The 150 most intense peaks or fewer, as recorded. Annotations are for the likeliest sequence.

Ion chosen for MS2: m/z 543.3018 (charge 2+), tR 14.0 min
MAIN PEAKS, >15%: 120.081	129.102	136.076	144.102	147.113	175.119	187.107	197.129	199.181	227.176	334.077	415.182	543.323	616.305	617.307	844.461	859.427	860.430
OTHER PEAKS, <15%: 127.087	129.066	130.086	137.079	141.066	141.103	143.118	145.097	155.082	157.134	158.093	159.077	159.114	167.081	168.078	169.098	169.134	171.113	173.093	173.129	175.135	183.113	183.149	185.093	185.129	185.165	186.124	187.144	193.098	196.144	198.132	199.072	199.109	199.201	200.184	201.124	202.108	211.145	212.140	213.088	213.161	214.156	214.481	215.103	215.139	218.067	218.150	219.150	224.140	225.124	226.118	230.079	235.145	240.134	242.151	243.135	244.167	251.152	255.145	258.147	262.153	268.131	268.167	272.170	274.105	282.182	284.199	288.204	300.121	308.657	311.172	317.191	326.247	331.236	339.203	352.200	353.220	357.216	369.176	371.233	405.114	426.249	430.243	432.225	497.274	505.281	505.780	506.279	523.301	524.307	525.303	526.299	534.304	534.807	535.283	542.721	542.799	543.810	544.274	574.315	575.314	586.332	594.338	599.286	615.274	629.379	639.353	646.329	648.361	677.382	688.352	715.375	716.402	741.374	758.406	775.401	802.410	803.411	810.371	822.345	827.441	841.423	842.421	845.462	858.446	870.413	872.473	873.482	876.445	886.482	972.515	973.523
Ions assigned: 175.119 -> y1, 317.191 -> y3, 432.225 -> y4, 616.305 -> y6, 308.657 -> y6++, 715.375 -> y7, 802.410 -> y8, 859.427 -> y9, 972.515 -> y10, 227.176 -> b2, 284.199 -> b3, 371.233 -> b4, 158.093 -> y1-NH3, 599.286 -> y6-NH3, 841.423 -> y9-H2O, 353.220 -> b4-H2O, 199.181 -> a2, 534.304 -> parent-H2O++, 240.134 -> internal LGS-H2O, 258.147 -> internal LGS, 274.105 -> internal SDA, 300.121 -> internal PSD, 357.216 -> internal LGSV, 200.184 -> a2 13C, 534.807 -> parent-H2O++ 13C, 617.307 -> y6 13C, 803.411 -> y8 13C, 842.421 -> y9-H2O 13C, 860.430 -> y9 13C, 973.523 -> y10 13C
Suggested sequence: LLGSVPSDAAR, 0.99
Modifications: none
Chemical formula: C46H80N14O16
Share of listed intensity explained: 36%
Bond coverage: 8 of 10
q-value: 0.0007
Observed mass: 1084.589 Da
Order not shown by the fragments: P6-S7

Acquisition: The protein sample was treated with trypsin for digestion. Run on Q Exactive HF, fragmented with HCD.